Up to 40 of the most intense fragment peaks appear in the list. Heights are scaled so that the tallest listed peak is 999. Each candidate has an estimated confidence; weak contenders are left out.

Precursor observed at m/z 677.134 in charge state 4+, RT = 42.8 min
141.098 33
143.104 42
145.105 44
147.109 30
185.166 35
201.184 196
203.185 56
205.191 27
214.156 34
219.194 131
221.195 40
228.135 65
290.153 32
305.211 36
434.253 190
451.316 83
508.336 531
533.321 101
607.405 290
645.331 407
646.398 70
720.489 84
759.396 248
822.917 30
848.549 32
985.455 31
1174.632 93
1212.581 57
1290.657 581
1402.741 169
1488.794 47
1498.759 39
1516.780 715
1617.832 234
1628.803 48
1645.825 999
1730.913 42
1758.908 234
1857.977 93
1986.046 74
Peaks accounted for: b11 1645.83, b10 1516.78, y2 508.34, b8^2 645.33, y3 607.41, b12 1758.91, a11 1617.83, b1 434.25, b9 1402.74, b2 533.32, b7 1174.63, b13 1857.98, y4 720.49, y1 451.32, b14 1986.05, b3 646.40, int LN 228.14, b11-NH3 1628.80, a10 1488.79, a12 1730.91, tag ion 305.21, y5 848.55
Likeliest peptide: [iTRAQ8plex]-EVLQREDDLNEIVQLVGK[iTRAQ8plex]
How sure: 99%
PTMs: an iTRAQ 8-plex tag on the N-terminus and an iTRAQ 8-plex tag on K18
Chemical formula: C104[13C]14H201N31[15N]2O38
Explained intensity: 73%
Source protein: V-type proton ATPase catalytic subunit A (Ahy_A04g021649, A0A445DLJ6)
Position in protein: 568-585
Taxon: Arachis hypogaea
Measured neutral mass: 2704.507 Da
Order not shown by the fragments: Q4-D7

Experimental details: The analysed material came from Arachis hypogaea. Recorded for this sample: run type: fraction series; material: shell; extract: high-pH reversed-phase peptide fraction; itraq channels: mixed treatment conditions. The proteins had been digested by trypsin. Mass spectrometer: TripleTOF 5600.